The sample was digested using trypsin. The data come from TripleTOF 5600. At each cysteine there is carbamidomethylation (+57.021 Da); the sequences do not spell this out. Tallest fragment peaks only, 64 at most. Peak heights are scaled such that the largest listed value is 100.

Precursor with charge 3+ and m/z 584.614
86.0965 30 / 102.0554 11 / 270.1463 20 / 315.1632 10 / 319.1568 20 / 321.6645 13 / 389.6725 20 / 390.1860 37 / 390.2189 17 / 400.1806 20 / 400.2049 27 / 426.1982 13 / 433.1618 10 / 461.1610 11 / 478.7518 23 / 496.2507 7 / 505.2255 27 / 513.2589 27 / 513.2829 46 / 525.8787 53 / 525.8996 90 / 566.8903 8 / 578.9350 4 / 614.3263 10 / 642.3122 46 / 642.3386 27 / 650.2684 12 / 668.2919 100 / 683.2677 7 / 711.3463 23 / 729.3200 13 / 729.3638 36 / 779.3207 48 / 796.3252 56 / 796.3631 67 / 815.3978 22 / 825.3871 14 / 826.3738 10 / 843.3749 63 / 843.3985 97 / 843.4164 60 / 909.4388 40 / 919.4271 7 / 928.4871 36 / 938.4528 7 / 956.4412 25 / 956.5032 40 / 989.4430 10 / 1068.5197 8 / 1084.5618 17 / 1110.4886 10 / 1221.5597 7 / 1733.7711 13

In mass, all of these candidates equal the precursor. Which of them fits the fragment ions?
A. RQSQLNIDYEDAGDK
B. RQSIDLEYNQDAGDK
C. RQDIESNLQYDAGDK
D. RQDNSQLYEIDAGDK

C, namely RQDIESNLQYDAGDK. Tally of matched b and y ions: 2 for A, 2 for B, 12 for C and 3 for D.

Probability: 90%
Fragment assignments: 668.2919 y6, 843.3985 b7, 796.3631 y7, 779.3207 y7-NH3, 513.2829 b4, 642.3122 b5, 909.4388 y8, 729.3638 b6, 86.0965 imm. L/I, 505.2255 y5, 478.7518 b8(2+), 711.3463 b6-H2O, 319.1568 y3, 389.6725 y7-H2O(2+), 825.3871 b7-H2O, 321.6645 b5(2+), 650.2684 y6-H2O, 102.0554 imm. E, 826.3738 b7-NH3, 614.3263 a5, 1110.4886 y10, 496.2507 b4-NH3, 938.4528 b8-H2O, 1221.5597 y11-H2O, 578.9350 precursor-NH3(3+)